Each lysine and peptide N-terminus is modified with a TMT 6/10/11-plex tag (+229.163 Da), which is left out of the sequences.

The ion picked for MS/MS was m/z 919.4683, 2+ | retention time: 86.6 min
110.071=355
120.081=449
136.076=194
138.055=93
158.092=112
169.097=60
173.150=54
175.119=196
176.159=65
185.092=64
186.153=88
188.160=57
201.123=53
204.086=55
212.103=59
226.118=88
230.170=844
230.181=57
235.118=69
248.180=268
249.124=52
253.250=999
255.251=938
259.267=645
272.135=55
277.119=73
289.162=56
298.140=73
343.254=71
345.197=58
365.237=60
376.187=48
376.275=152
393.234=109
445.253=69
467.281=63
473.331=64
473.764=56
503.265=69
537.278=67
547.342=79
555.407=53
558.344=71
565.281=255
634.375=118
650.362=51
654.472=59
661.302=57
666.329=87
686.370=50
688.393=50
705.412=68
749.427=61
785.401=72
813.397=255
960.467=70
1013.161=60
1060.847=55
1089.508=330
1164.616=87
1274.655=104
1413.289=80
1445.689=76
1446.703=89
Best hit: YGDTFFEVIFTGGR - very strong
Mods: only the fixed ones
Error: -1.6 ppm
Share of listed intensity explained: 36%
Bond coverage: 10 of 13
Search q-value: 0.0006
Precursor neutral mass: 1836.922 Da
Residues the ladder does not order: G2-D3, F10-T11
Ions assigned: {"tag ion": 230.170, "imm F": 120.081, "b7+": 1089.508, "b5+": 813.397, "b3+": 565.281, "y1+": 175.119, "imm Y": 136.076, "y1-NH3+": 158.092, "b1+": 393.234, "b4+": 666.329, "a5+": 785.401, "b6+": 960.467, "y5+": 537.278, "y7+": 749.427, "a1+": 365.237, "y3+": 289.162, "y3-NH3+": 272.135, "y6+": 650.362, "int. FEV": 376.187}

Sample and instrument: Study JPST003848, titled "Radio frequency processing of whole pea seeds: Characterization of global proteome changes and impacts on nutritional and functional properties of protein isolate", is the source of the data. Organism of origin: Lathyrus oleraceus subsp. oleraceus. Recorded for this sample: material: seed protein isolate. For digestion, trypsin was used. Measurements were performed with Q Exactive as the instrument.